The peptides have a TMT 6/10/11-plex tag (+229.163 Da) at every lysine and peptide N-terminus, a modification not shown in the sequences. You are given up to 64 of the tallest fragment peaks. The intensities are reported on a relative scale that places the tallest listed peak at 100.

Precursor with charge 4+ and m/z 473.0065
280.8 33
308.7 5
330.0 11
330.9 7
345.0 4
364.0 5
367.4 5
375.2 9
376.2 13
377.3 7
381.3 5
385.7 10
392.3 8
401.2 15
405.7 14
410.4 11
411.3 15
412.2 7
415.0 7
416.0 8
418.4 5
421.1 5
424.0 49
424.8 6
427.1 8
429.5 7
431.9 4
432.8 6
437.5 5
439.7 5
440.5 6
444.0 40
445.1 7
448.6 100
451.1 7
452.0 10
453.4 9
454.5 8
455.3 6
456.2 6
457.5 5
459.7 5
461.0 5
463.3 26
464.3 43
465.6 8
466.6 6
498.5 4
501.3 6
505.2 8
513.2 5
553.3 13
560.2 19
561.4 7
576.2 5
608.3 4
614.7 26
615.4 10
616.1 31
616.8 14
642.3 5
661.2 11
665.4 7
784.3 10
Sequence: TNDTSKGS[Phospho]PSK, very likely
Formula: C68[13C]12H137N17[15N]3O29P | Intensity explained: 44% | Cleavages seen: 5 of 10 | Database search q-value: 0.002 | Taxon: Drosophila melanogaster | Observed mass: 1887.997 Da
Peak assignments:
280.8 33 y3++ or b3++
308.7 5 unassigned
330.0 11 unassigned
330.9 7 unassigned
345.0 4 unassigned
364.0 5 unassigned
367.4 5 unassigned
375.2 9 b5++ or y6-H2O+++
376.2 13 y1
377.3 7 unassigned
381.3 5 unassigned
385.7 10 unassigned
392.3 8 unassigned
401.2 15 unassigned
405.7 14 unassigned
410.4 11 y7+++
411.3 15 unassigned
412.2 7 unassigned
415.0 7 unassigned
416.0 8 unassigned
418.4 5 unassigned
421.1 5 unassigned
424.0 49 unassigned
424.8 6 unassigned
427.1 8 unassigned
429.5 7 unassigned
431.9 4 unassigned
432.8 6 unassigned
437.5 5 unassigned
439.7 5 unassigned
440.5 6 unassigned
444.0 40 y8+++
445.1 7 unassigned
448.6 100 precursor-H3PO4++++
451.1 7 unassigned
452.0 10 unassigned
453.4 9 unassigned
454.5 8 unassigned
455.3 6 unassigned
456.2 6 unassigned
457.5 5 unassigned
459.7 5 unassigned
461.0 5 unassigned
463.3 26 y2
464.3 43 unassigned
465.6 8 unassigned
466.6 6 unassigned
498.5 4 unassigned
501.3 6 unassigned
505.2 8 unassigned
513.2 5 unassigned
553.3 13 b6++
560.2 19 b3 or y3
561.4 7 unassigned
576.2 5 unassigned
608.3 4 unassigned
614.7 26 y7++
615.4 10 unassigned
616.1 31 b8-H3PO4++ or y8-H3PO4++
616.8 14 unassigned
642.3 5 unassigned
661.2 11 b4
665.4 7 unassigned
784.3 10 y5

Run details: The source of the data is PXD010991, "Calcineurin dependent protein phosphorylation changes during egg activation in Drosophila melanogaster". The sample was prepared from Drosophila melanogaster. Conditions of this sample: material: mature oocytes and activated unfertilized eggs (mixed in TMT set); extract: global proteome (high-pH reversed-phase fractions combined); mixed conditions: control and calcineurin-perturbed germline, oocyte and activated egg. Proteolysis was carried out with trypsin. Acquired on Orbitrap Fusion. Expect fragment mass errors of up to 0.5 m/z.